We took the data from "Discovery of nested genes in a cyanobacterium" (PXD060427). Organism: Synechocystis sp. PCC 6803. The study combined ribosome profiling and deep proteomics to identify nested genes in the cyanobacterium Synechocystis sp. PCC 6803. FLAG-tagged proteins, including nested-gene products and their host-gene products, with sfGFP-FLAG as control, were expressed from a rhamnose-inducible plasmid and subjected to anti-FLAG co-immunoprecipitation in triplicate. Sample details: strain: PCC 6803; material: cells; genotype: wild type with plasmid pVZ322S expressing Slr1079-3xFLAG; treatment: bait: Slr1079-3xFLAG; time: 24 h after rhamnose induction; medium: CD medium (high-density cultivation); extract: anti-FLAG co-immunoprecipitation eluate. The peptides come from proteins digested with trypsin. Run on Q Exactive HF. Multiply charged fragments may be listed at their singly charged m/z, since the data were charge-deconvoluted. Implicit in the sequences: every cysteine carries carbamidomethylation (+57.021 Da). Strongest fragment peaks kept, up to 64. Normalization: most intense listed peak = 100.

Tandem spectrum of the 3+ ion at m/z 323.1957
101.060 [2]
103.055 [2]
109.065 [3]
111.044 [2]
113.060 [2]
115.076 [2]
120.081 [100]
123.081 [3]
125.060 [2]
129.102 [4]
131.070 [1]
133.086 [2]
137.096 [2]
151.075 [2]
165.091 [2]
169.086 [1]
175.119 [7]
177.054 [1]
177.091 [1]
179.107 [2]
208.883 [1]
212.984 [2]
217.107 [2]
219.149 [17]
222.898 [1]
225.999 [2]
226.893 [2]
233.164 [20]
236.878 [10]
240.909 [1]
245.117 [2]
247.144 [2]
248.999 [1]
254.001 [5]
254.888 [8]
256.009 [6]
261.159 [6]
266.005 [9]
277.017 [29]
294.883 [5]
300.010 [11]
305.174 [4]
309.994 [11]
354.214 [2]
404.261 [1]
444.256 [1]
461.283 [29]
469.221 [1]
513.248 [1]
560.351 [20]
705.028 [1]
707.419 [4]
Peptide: FLFVGTKR (0.99)
Modified residues: none; Monoisotopic mass: 966.5651 Da; Precursor error: +0.2 ppm; Explained intensity: 58%; Bonds covered: 5 of 7; Taxon: Synechocystis sp.; Stretches of unproven order: F1-L2, T6-K7
Peak labels: 120.08: imm(F); 175.12: y(1); 219.15: FV-CO internal; 233.16: a(2); 247.14: FV internal; 261.16: b(2); 354.21: y(6)++; 404.26: y(3); 444.26: y(4)-NH3; 461.28: y(4); 560.35: y(5); 707.42: y(6)